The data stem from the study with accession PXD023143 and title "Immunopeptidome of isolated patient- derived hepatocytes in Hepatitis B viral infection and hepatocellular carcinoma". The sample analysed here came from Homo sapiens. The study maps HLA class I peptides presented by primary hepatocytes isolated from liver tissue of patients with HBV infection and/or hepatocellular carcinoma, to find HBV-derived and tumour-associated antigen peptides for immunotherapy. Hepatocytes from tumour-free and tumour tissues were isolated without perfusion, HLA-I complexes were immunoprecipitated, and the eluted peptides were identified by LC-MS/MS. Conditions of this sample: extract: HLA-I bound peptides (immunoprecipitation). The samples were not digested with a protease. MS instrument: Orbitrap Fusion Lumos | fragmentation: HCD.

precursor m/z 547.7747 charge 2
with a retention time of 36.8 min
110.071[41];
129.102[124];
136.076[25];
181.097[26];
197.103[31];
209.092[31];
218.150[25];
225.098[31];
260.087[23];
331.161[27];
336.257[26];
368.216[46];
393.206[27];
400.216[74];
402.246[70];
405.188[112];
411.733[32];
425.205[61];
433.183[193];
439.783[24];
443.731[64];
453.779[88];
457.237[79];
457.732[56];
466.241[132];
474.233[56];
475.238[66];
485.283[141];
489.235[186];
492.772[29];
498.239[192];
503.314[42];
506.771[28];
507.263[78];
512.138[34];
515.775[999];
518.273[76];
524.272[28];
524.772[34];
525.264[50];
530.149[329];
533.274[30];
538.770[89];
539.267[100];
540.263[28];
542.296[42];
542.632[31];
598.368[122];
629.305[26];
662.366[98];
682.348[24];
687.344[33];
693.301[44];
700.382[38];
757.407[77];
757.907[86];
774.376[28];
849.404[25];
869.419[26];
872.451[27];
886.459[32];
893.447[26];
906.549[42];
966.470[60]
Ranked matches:
1. [Gln->pyro-Glu]-QPSHLM[Oxidation]RQV	near certain, 99%
Modified residues: cyclisation to pyroglutamate on the N-terminus and oxidation on M6
Chemical formula: C46H75N15O14S
Monoisotopic mass: 1093.5339 Da
Intensity explained: 53%
Bonds covered: 6 of 8
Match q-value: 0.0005
Protein: Myb-binding protein 1A (MYBBP1A, Q9BQG0)
Position in protein: 661-669
Organism: Homo sapiens
Order not shown by the fragments: Q1-P2, L5-M6
Assigned peaks: [(110.071, "H immonium"), (181.097, "a2"), (209.092, "b2"), (368.216, "y6-CH4SO(2+)"), (400.216, "y6(2+)"), (402.246, "y3"), (405.188, "a4"), (411.733, "y7-CH4SO(2+)"), (425.205, "b7(2+)"), (433.183, "b4"), (443.731, "y7(2+)"), (485.283, "y4-CH4SO"), (489.235, "b8(2+)"), (515.775, "precursor-CH4SO(2+)"), (538.770, "precursor-H2O(2+)"), (539.267, "precursor-H2O(2+) isotope"), (598.368, "y5-CH4SO"), (629.305, "b6-CH4SO"), (662.366, "y5"), (693.301, "b6"), (849.404, "b7"), (886.459, "y7")]